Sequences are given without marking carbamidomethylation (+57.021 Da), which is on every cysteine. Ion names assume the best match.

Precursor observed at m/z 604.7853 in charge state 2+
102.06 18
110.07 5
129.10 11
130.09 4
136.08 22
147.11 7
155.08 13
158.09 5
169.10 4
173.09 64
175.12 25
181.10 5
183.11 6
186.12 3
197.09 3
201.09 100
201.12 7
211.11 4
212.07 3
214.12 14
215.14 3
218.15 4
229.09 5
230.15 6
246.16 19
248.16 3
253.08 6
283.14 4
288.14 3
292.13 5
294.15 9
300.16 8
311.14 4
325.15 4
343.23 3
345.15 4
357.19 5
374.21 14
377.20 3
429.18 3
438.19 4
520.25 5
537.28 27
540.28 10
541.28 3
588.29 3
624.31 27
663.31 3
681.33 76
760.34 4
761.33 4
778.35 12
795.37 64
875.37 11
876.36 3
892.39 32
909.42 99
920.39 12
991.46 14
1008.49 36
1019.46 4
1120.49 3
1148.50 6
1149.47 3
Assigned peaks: y1 (175.12), y2 (246.16), y3 (374.21), y4 (537.28), y5 (624.31), y6 (681.33), y7 (795.37), y8 (909.42), y9 (1008.49), b2 (201.09), b3 (300.16), y1-NH3 (158.09), y3-NH3 (357.19), y4-NH3 (520.25), y7-NH3 (778.35), y8-NH3 (892.39), y9-NH3 (991.46), y10-NH3 (1120.49), a2 (173.09), internal VN-CO (186.12), internal VN (214.12), internal NN (229.09), internal YQ (292.13), immonium E (102.06), immonium Y (136.08)
Call: AEVNNGSYQAR
How sure: 0.99
Calculated mass: 1207.5582 Da; Mass error: -1.7 ppm; Order not fixed by the main ion series: A1-E2

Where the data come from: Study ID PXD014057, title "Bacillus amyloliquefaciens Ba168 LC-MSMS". The biological material was derived from Bacillus amyloliquefaciens. Conditions of this sample: strain: Ba168 (CGMCC 6462); material: culture supernatant proteins; medium: inorganic nitrogen medium (glucose, ammonium sulfate); time: 72 h; extract: ammonium sulfate precipitate, tryptic digest. The peptides come from proteins digested with trypsin. Spectra from Q Exactive.